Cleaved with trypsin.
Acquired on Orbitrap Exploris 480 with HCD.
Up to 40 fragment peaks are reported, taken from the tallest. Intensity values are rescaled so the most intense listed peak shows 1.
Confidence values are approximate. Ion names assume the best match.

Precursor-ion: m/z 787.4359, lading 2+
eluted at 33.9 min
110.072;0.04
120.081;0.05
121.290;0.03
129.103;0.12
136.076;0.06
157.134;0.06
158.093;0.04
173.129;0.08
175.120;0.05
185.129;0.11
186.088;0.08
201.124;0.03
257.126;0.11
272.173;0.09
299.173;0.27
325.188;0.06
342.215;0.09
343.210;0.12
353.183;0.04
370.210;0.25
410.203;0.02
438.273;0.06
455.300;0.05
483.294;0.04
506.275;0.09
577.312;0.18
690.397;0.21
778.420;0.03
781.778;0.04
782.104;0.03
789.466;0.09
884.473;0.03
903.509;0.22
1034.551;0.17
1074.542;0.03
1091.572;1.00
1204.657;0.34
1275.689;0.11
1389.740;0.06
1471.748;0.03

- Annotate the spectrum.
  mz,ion
136.076,Y immonium
157.134,a2
158.093,y1-NH3
175.120,y1
185.129,b2
186.088,internal-AN
257.126,internal-ANA
272.173,y2
299.173,b3
342.215,a4
343.210,y3
353.183,b4-NH3
370.210,b4
455.300,a5
483.294,b5
506.275,y4
577.312,y5
690.397,y6
789.466,y7
884.473,b9
903.509,y8
1034.551,y9
1074.542,y10-NH3
1091.572,y10
1204.657,y11
1275.689,y12
1389.740,y13

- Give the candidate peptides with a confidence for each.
  1) IANALGMNVIAYAPR - 99%

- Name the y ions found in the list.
  y1, y2, y3, y4, y5, y6, y7, y8, y9, y10, y11, y12 and y13.

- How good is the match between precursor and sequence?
  The m/z should be 787.4296 in theory, so the error is +8.0 ppm.

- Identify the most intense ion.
  The peak at m/z 1091.572 is y10: the last 10 residues (GMNVIAYAPR), charge 1+.